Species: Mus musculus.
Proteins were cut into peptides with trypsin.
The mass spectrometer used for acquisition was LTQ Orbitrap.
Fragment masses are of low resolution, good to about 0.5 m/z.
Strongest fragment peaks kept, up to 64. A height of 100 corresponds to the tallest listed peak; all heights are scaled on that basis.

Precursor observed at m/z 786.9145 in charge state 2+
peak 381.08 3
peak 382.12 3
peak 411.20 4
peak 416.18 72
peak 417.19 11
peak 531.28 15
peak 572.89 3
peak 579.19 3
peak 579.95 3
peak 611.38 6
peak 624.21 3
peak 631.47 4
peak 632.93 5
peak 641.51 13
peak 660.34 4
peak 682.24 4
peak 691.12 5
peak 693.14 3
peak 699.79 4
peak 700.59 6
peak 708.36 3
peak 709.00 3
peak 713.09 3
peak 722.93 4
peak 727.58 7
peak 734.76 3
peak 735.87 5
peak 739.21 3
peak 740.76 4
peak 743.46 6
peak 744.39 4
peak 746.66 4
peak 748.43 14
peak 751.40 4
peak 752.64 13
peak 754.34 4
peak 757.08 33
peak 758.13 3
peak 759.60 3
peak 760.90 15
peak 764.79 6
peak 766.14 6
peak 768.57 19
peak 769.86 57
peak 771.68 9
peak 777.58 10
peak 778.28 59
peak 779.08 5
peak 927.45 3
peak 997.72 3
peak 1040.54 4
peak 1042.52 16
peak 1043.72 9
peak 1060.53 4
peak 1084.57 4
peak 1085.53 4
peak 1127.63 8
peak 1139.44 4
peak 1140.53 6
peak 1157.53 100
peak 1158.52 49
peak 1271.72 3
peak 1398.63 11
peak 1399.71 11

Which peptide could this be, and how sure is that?
1. KYHSIRQEDLQR | 0.99

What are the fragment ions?
b3-H2O	411.20
y3	416.18
y3 isotope	417.19
y4	531.28
y9++	572.89
b5-H2O	611.38
y10++	641.51
y5	660.34
y11++	722.93
prec-H2O++	778.28
y7-NH3	927.45
y8-NH3	1040.54
b8	1042.52
y9-NH3	1127.63
b9-H2O	1139.44
b9-NH3	1140.53
b9	1157.53
b9 isotope	1158.52
b11	1398.63
b11 isotope	1399.71

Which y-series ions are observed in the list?
y3, y4, y5, y9, y10 and y11.

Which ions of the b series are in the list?
b8, b9 and b11.

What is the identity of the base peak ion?
The peak at m/z 1157.53 comes from b9, that is, the first 9 residues (KYHSIRQED), charge 1+.